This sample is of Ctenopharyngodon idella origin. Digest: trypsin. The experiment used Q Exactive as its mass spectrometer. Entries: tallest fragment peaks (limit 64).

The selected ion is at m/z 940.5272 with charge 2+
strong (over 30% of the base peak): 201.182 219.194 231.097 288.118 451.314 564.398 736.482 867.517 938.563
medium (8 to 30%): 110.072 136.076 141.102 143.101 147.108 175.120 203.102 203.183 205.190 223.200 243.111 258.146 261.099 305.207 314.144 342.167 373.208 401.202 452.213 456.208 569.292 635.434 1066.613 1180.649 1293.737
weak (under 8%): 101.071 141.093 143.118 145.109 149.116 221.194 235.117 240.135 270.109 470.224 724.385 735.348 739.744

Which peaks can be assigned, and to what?
451.31 (y1), 288.12 (b3), 564.40 (y2), 938.56 (y6), 867.52 (y5), 736.48 (y4), 231.10 (b2), 635.43 (y3), 203.10 (a2), 1293.74 (y9), 1180.65 (y8), 373.21 (a4), 569.29 (b6-H2O), 1066.61 (y7), 314.14 (internal-NQA), 401.20 (b4), 101.07 (Q immonium), 470.22 (b5-H2O), 270.11 (b3-H2O)

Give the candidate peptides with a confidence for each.
TEGLSVLNQAMTAIK[+304.2054] [secure, 99%]